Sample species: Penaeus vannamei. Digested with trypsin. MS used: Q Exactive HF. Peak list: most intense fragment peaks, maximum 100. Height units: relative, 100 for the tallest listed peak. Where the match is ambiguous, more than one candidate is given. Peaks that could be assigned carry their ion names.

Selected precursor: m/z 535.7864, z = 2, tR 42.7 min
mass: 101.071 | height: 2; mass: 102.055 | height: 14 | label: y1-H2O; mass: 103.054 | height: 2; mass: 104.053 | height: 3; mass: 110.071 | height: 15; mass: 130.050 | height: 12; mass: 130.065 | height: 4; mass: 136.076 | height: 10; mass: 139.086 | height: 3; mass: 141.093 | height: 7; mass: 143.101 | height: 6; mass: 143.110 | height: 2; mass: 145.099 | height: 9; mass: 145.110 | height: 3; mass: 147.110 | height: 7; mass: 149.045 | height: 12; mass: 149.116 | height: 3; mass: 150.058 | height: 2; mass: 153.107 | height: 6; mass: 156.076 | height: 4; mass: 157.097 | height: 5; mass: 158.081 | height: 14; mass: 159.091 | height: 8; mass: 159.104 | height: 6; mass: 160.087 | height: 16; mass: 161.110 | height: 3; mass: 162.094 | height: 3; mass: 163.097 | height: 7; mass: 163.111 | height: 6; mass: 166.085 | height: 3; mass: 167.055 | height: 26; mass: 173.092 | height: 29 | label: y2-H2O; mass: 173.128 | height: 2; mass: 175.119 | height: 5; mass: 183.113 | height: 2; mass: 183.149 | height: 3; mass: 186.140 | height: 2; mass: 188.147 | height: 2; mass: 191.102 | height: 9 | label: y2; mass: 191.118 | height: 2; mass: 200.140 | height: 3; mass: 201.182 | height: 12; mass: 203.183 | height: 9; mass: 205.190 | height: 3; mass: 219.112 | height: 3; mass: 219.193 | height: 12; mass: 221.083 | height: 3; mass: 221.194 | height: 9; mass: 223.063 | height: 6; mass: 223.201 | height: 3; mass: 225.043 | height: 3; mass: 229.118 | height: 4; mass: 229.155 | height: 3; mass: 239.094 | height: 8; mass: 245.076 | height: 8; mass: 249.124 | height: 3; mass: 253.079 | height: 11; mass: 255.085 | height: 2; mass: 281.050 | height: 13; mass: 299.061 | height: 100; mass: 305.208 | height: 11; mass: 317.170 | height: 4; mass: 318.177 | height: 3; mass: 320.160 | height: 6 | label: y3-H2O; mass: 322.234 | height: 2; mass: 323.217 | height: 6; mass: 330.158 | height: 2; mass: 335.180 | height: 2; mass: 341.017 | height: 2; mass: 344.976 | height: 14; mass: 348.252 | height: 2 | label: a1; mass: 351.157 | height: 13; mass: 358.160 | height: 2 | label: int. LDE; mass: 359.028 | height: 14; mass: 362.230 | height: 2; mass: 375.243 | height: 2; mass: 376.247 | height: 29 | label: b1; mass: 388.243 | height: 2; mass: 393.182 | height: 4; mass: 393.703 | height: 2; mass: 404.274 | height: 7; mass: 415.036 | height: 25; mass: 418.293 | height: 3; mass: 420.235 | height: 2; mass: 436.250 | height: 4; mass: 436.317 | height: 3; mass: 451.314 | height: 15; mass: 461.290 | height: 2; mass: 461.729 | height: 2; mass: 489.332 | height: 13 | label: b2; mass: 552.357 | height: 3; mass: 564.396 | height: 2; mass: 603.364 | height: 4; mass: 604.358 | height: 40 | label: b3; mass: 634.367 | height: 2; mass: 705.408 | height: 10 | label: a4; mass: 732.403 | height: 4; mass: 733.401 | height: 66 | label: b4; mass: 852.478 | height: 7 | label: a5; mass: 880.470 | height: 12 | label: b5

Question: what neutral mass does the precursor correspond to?
1069.558 Da, obtained as 2 × (m/z − 1.00728).

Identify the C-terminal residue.
Residue: threonine (T).

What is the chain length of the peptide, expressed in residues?
7 residues long.

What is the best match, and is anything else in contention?
- [iTRAQ8plex]-ALDEFAT 0.85

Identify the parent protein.
Spectrin alpha chain (C7M84_018870, A0A3R7LUE4), residues 529 to 535.

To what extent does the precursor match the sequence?
Calculated m/z: 535.7872; error: -1.5 ppm.

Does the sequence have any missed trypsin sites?
None were missed.

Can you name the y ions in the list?
y2.